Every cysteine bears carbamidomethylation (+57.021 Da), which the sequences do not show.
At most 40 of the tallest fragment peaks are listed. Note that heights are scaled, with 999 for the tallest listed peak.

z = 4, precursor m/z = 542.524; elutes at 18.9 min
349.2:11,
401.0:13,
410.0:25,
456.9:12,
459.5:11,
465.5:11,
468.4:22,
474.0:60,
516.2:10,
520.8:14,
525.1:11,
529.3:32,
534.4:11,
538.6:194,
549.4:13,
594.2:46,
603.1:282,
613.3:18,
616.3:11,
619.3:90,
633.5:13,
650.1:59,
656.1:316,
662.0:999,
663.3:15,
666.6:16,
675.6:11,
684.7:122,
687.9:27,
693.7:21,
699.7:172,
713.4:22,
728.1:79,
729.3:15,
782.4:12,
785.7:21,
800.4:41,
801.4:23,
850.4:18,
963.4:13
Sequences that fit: {"ALQREDSYEEQIRTVSSR": "99%"}
Molecular formula: C89H147N29O34; Theoretical neutral mass: 2166.0665 Da; Intensity explained: 74%; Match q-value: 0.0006; Protein match: Tropomyosin isoforms c/e (lev-11, Q27249); Position in protein: 186-203; Neutral mass: 2166.067 Da
Interpreted peaks: y7++ = 410.0, y8++ = 474.0, y9-H2O++ = 529.3, y9++ = 538.6, y10++ = 603.1, y15+++ = 619.3, y16+++ = 662.0, y11++ = 684.7, y17+++ = 699.7, b6 = 713.4, y12++ = 728.1, y13++ = 785.7, b7 = 800.4, b7 isotope = 801.4

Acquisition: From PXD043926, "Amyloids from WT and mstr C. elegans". Material from Caenorhabditis elegans was analysed. Experimental condition: strain: N2; genotype: wild type; material: whole worms; time: young adult; extract: amyloid enrichment (water-recovered, NaCl-precipitated insoluble fraction). The digest was prepared with trypsin. Precursors were fragmented using HCD; instrument: Orbitrap Fusion Lumos. Fragment masses are of low resolution, good to about 0.5 m/z.